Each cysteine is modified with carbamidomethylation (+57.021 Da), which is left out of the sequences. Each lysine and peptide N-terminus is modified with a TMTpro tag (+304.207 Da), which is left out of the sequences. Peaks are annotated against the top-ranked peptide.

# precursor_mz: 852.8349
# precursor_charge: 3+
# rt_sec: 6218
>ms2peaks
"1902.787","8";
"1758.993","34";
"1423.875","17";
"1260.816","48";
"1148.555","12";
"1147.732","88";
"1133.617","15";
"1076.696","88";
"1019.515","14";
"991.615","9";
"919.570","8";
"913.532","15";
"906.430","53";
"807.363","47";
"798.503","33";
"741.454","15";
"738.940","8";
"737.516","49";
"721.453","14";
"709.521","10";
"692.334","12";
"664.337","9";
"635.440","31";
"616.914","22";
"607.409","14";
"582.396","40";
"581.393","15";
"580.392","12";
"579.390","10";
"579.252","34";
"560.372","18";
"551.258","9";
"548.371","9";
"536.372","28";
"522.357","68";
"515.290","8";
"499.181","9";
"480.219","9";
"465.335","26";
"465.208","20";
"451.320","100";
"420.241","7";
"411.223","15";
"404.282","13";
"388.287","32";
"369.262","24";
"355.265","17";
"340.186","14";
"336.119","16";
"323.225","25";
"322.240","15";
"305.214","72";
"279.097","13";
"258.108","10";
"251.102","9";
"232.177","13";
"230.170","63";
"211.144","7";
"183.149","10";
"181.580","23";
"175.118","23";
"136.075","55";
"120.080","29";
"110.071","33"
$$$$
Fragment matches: y1 +K at 451.320 | y2 +A at 522.357 | y3 +L at 635.440 | y4 +Y at 798.503 | y5 +D at 913.532 | y7 +GY at 1133.617 | b1 +K at 737.516 | b1^2+ at 369.262 | b4 +PLE at 1076.696 | b5 +A at 1147.732 | b6 +L at 1260.816 | b7 +Y at 1423.875 | b10 +GYD at 1758.993 | a1 at 709.521 | int. PL-28 at 183.149 | int. PL at 211.144 | int. YD-28 at 251.102 | int. YD at 279.097 | int. GYD at 336.119 | int. PLE at 340.186 | int. PLEA at 411.223 | int. YGYD at 499.181 | immonium Y at 136.075 | cleaved tag at 305.214
Ranking: {"KPLEALYGYDYLAK": "99%"}
Theoretical neutral mass: 2555.4821 Da; Precursor mass error: +0.3 ppm; Intensity explained: 52%; Cleavages seen: 10 of 13; Neutral mass: 2555.483 Da; Residues whose order the peaks leave open: P2-E4, G8-Y9

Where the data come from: Sample: Mus musculus. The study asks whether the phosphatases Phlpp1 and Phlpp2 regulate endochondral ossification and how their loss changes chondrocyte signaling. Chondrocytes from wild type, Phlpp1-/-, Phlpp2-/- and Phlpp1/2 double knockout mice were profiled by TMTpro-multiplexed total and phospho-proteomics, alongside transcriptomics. Recorded for this sample: material: chondrocytes; extract: total protein (unenriched); fraction: 05. Proteins were cut into peptides with trypsin. Tandem mass spectra were obtained on Orbitrap Fusion Lumos.